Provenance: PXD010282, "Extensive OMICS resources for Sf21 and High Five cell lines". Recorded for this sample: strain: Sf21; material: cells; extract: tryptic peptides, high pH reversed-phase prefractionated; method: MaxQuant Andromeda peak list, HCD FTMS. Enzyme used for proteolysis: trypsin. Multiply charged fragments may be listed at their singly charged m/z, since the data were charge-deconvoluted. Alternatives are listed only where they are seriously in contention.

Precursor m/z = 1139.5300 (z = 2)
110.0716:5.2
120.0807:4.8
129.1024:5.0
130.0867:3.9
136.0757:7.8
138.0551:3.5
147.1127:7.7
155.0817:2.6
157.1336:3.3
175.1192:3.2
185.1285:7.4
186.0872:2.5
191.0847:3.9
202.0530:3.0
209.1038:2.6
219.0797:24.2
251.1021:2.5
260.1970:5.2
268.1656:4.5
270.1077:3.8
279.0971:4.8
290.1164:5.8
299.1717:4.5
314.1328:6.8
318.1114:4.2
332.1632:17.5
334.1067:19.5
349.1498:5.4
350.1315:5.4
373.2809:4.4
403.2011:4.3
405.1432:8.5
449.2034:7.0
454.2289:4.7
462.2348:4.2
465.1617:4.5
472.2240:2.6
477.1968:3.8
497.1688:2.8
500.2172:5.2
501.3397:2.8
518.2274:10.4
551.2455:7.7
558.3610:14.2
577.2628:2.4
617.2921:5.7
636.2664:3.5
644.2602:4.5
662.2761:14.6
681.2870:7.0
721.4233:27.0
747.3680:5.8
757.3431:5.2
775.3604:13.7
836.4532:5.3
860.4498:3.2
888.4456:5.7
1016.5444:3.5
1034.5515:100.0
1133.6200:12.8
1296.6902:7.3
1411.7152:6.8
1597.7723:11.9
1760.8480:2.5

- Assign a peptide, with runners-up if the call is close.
  LAM[Oxidation]ADYGEDYVPTDYGQLLK
How sure: firm

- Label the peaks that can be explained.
  y1 +K at 147.1127; y2 +L at 260.1970; y3 +L at 373.2809; y4 +Q at 501.3397; y5 +G at 558.3610; y6 +Y at 721.4233; y7 +D at 836.4532; y9 +PT at 1034.5515; y10 +V at 1133.6200; y11 +Y at 1296.6902; y12 +D at 1411.7152; y14 +GE at 1597.7723; y15 +Y at 1760.8480; b2 +LA at 185.1285; b3 +M[Oxidation] at 332.1632; b4 +A at 403.2011; b5 +D at 518.2274; b6 +Y at 681.2870; y1-18 at 129.1024; y1-17 at 130.0867; y9-18 at 1016.5444; b3-64 at 268.1656; b5-64 at 454.2289; b5-18 at 500.2172; b6-64 at 617.2921; a2 at 157.1336; internal GQ at 186.0872; internal AM[Oxidation]-28 at 191.0847; internal AM[Oxidation] at 219.0797; internal DY-28 at 251.1021; internal DY at 279.0971; internal AM[Oxidation]A at 290.1164; internal GQL at 299.1717; internal PTD at 314.1328; internal M[Oxidation]AD at 334.1067; internal YGQ at 349.1498; internal AM[Oxidation]AD at 405.1432; internal YGQL at 462.2348; internal DYGE at 465.1617; internal PTDY at 477.1968; internal M[Oxidation]ADY at 497.1688; internal PTDYGQ at 662.2761; immonium Y at 136.0757

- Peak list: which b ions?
  b2, b3, b4, b5 and b6.

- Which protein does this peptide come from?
  Ribosome-binding factor A, mitochondrial (LOC118266479, A0A9R0DPE7, Spodoptera frugiperda), residues 171 to 190; number of other genes with the same peptide: 1.

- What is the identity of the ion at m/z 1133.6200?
  m/z: 1133.6200 | Ion: y10 | Description: the last 10 residues (VPTDYGQLLK), charge 1+

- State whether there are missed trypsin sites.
  The peptide contains none.